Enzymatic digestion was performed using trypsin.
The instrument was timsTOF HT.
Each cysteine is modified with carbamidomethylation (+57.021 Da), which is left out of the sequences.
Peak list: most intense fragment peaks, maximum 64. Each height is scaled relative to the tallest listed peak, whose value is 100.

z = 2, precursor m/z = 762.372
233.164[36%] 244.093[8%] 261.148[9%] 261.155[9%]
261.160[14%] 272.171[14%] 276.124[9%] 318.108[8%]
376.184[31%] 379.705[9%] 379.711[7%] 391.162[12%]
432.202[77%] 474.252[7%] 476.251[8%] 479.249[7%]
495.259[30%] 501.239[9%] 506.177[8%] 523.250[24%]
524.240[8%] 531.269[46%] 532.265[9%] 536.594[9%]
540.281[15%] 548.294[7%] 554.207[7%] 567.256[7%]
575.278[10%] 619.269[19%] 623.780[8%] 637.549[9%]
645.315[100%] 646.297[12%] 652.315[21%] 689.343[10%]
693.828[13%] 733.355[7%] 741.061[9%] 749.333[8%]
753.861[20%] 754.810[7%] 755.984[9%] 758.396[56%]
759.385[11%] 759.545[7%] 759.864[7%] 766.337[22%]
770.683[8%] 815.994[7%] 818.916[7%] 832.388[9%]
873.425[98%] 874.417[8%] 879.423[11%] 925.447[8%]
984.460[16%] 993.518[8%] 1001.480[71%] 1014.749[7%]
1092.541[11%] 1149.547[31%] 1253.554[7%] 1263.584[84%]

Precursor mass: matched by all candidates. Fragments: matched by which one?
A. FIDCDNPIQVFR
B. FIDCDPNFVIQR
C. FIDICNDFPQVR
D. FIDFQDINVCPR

Final answer: D, FIDFQDINVCPR. Tally of matched b and y ions: 3 for A, 3 for B, 3 for C and 16 for D.

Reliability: 0.99
Peak annotations: 645.315: y5 | 873.425: y7 | 1263.584: y10 | 432.202: y3 | 1001.480: y8 | 758.396: y6 | 531.269: y4 | 233.164: a2 | 376.184: b3 | 495.259: a4 | 523.250: b4 | 766.337: b6 | 753.861: precursor-NH3++ | 984.460: y8-NH3 | 261.160: b2 | 272.171: y2 | 391.162: internal DFQ | 879.423: b7 | 1092.541: b9 | 379.705: y6++ | 501.239: y8++ | 623.780: y10-NH3++ | 244.093: internal QD